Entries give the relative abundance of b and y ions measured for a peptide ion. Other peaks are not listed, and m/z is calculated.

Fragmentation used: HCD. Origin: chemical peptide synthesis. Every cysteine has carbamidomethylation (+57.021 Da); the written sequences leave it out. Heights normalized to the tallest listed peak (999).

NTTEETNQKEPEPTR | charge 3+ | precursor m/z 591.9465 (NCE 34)
175.119[60] "y1+"
216.098[170] "b2+"
300.161[60] "y5++"
373.219[330] "y3+"
428.730[20] "y7++"
502.262[40] "y4+"
549.781[40] "y9++"
599.315[999] "y5+"
600.304[330] "y10++"
664.826[130] "y11++"
728.357[300] "y6+"
729.347[230] "y12++"
779.871[270] "y13++"
830.395[30] "y14++"
856.452[180] "y7+"
984.511[50] "y8+"
1098.554[50] "y9+"
1199.601[30] "y10+"
1328.644[20] "y11+"

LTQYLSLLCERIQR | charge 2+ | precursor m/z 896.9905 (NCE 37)
175.119[999] "y1+"
215.139[230] "b2+"
303.178[192] "y2+"
343.198[615] "b3+"
416.262[423] "y3+"
487.764[77] "y7++"
506.261[423] "b4+"
544.306[115] "y8++"
572.363[307] "y4+"
587.822[115] "y9++"
619.345[77] "b5+"
644.364[192] "y10++"
689.363[38] "b11++"
701.405[77] "y5+"
706.377[115] "b6+"
725.895[230] "y11++"
789.925[307] "y12++"
840.448[538] "y13++"
861.436[154] "y6+"
974.520[154] "y7+"
1087.604[77] "y8+"
1174.636[307] "y9+"
1287.720[154] "y10+"
1377.719[115] "b11+"
1450.783[77] "y11+"
1618.862[154] "b13+"

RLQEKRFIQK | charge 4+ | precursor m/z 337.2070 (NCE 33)
147.113[320] "y1+"
199.629[30] "b3++"
270.192[999] "b2+"
271.168[70] "b6+++"
275.171[90] "y2+"
320.191[50] "b7+++"
346.216[100] "y5++"
357.886[20] "b8+++"
388.255[50] "y3+"
397.240[60] "y9+++"
398.251[380] "b3+"
400.572[70] "b9+++"
406.248[410] "b6++"
410.264[90] "y6++"
474.785[50] "y7++"
479.783[170] "b7++"
527.294[200] "b4+"
536.325[120] "b8++"
655.389[40] "b5+"
691.425[100] "y5+"

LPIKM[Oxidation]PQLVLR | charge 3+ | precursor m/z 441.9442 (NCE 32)
175.119[190] "y1+"
211.144[220] "b2+"
288.203[130] "y2+"
363.237[120] "y6++"
387.271[370] "y3+"
412.739[40] "b7++"
436.755[100] "y7++"
500.355[470] "y4+"
500.802[719] "y8++"
557.344[320] "y9++"
605.871[330] "y10++"
628.414[70] "y5+"
725.467[999] "y6+"
872.502[240] "y7+"
1000.597[80] "y8+"

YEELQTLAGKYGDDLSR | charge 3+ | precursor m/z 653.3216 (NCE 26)
175.119[20] "y1+"
262.151[10] "y2+"
293.113[529] "b2+"
375.235[70] "y3+"
413.190[10] "y7++"
422.156[210] "b3+"
477.238[30] "y8++"
490.262[70] "y4+"
505.749[110] "y9++"
535.240[50] "b4+"
541.267[150] "y10++"
597.809[100] "y11++"
605.289[20] "y5+"
648.333[300] "y12++"
648.827[170] "b11++"
662.310[120] "y6+"
663.298[50] "b5+"
712.362[310] "y13++"
764.346[20] "b6+"
768.904[360] "y14++"
825.374[150] "y7+"
833.426[999] "y15++"
897.947[280] "y16++"
953.469[20] "y8+"
1010.490[100] "y9+"
1081.527[90] "y10+"
1194.611[30] "y11+"
1295.659[30] "y12+"
1296.647[20] "b11+"

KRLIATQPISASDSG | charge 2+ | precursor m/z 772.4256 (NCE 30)
163.071[190] "y2+"
278.098[70] "y3+"
285.203[20] "b2+"
365.130[130] "y4+"
398.287[20] "b3+"
406.261[90] "b7++"
436.167[60] "y5+"
454.787[150] "b8++"
511.329[100] "b9++"
511.371[80] "b4+"
523.199[200] "y6+"
554.846[160] "b10++"
582.409[140] "b5+"
590.364[150] "b11++"
633.880[120] "b12++"
636.284[10] "y7+"
683.456[100] "b6+"
691.394[350] "b13++"
733.336[450] "y8+"
734.910[120] "b14++"
811.515[999] "b7+"
861.395[30] "y9+"
908.568[40] "b8+"
1021.652[430] "b9+"
1108.684[120] "b10+"
1179.721[130] "b11+"
1266.753[30] "b12+"
1381.780[40] "b13+"

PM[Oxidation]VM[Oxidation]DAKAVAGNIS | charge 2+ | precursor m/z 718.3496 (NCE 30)
106.050[70] "y1+"
219.134[200] "y2+"
245.095[979] "b2+"
344.164[370] "b3+"
438.701[160] "b8++"
461.235[110] "y5+"
491.199[190] "b4+"
523.754[110] "b10++"
552.265[310] "b11++"
606.226[270] "b5+"
609.286[999] "b12++"
665.828[729] "b13++"
677.263[390] "b6+"
805.358[240] "b7+"
830.473[180] "y9+"
876.395[290] "b8+"
945.500[170] "y10+"
975.464[270] "b9+"
1046.501[130] "b10+"
1092.535[120] "y11+"
1191.604[260] "y12+"
1217.565[260] "b12+"

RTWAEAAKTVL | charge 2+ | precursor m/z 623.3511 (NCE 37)
132.102[40] "y1+"
231.170[120] "y2+"
322.661[40] "b5++"
358.180[40] "b6++"
393.698[10] "b7++"
444.235[30] "b3+"
457.746[30] "b8++"
460.313[30] "y4+"
494.777[20] "y9++"
508.270[619] "b9++"
515.273[60] "b4+"
557.804[100] "b10++"
644.315[410] "b5+"
715.352[430] "b6+"
786.389[999] "b7+"
914.484[769] "b8+"
988.546[30] "y9+"
1015.532[50] "b9+"

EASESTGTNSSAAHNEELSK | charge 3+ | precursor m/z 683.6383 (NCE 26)
147.113[20] "y1+"
201.087[110] "b2+"
234.145[50] "y2+"
288.119[40] "b3+"
347.229[30] "y3+"
417.162[20] "b4+"
476.271[20] "y4+"
499.749[10] "y9++"
543.265[30] "y10++"
586.781[40] "y11++"
643.802[130] "y12++"
694.326[140] "y13++"
719.357[40] "y6+"
722.837[729] "y14++"
773.361[649] "y15++"
816.877[999] "y16++"
856.416[60] "y7+"
881.398[180] "y17++"
924.914[549] "y18++"
927.453[60] "y8+"
960.432[40] "y19++"
998.490[30] "y9+"
1085.522[30] "y10+"
1172.554[30] "y11+"
1286.597[20] "y12+"